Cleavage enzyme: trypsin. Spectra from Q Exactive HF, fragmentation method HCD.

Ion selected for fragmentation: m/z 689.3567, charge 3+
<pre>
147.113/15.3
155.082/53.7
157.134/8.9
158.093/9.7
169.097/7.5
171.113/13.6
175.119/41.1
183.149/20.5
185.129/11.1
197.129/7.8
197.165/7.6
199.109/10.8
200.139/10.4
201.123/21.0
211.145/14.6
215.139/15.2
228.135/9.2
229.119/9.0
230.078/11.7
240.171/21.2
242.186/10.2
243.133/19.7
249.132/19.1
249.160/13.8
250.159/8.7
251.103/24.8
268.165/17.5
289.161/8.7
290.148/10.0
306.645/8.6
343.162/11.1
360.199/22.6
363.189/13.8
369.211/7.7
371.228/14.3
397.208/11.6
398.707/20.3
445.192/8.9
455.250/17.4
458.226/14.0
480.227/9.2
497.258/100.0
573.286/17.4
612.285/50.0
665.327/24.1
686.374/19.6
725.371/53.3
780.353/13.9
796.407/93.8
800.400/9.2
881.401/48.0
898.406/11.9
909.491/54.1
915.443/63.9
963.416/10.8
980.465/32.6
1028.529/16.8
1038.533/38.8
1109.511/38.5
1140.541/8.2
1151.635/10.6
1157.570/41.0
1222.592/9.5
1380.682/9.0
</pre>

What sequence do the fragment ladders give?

The precursor has m/z 689.3567 and charge 3+, which gives a neutral mass of 2065.048 Da.

y series, C-terminal residue first, counted from water plus a proton (19.018):
y1 175.119: +156.101 = R
y2 289.161: +114.042 = N
y3 360.199: +71.038 = A
y4 497.258: +137.059 = H
y5 612.285: +115.027 = D
y6 725.371: +113.086 = L/I
y7 796.407: +71.036 = A
y8 909.491: +113.084 = L/I
y9 1038.533: +129.042 = E
y 1380.682: +342.149 = a gap, not read here
Interval from the last y ion to the full peptide (MH+): 685.37 = a gap, not read here

b series, N-terminal end first, starting from the mass of a proton (1.007):
b2 242.186: +241.179 = tentatively K + L/I, order unknown
b3 371.228: +129.042 = E
b5 573.286: +202.058 = tentatively A + M, or D + S, order unknown
b6 686.374: +113.088 = L/I
b8 915.443: +229.069 = tentatively D + N, order unknown
b9 1028.529: +113.086 = L/I
b10 1157.570: +129.041 = E

Together the steps give <241.179>E<202.058>L<229.069>LELALDHANR, with each open stretch written as its mass. L = Leu or Ile.

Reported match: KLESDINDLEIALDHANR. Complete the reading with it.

KL accounts for the 241.179 gap (calc. 241.179).
SD accounts for the 202.058 gap (calc. 202.059).
ND accounts for the 229.069 gap (calc. 229.070).
Peptide mass: 2065.044 Da (calculated).

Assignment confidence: high
Ion assignments: 497.258 is y4, 796.407 is y7, 915.443 is b8, 909.491 is y8, 725.371 is y6, 612.285 is y5, 175.119 is y1, 1157.570 is b10, 1038.533 is y9, 360.199 is y3, 201.123 is DI-CO internal, 398.707 is y7^2, 243.133 is LE internal, 686.374 is b6, 249.132 is y4^2, 455.250 is y8^2, 573.286 is b5, 1028.529 is b9, 215.139 is LE-CO internal, 371.228 is b3, 458.226 is b8^2, 363.189 is y6^2, 230.078 is ND internal, 343.162 is DIN internal, 185.129 is IA internal, 200.139 is IN-CO internal, 242.186 is b2, 158.093 is y1-NH3, 480.227 is y4-NH3, 228.135 is IN internal, 229.119 is DI internal, 1380.682 is y12, 157.134 is IA-CO internal, 445.192 is LESD internal, 289.161 is y2, 306.645 is y5^2, 1140.541 is b10-NH3
Probable co-eluting peptide: GPIEVTDVFEDR, 2+, precursor 688.84. Ions: 155.082 is b2, 268.165 is b3, 290.148 is y2, 397.208 is b4, 665.327 is y5, 780.353 is y6, 881.401 is y7, 980.465 is y8, 1109.511 is y9, 1222.592 is y10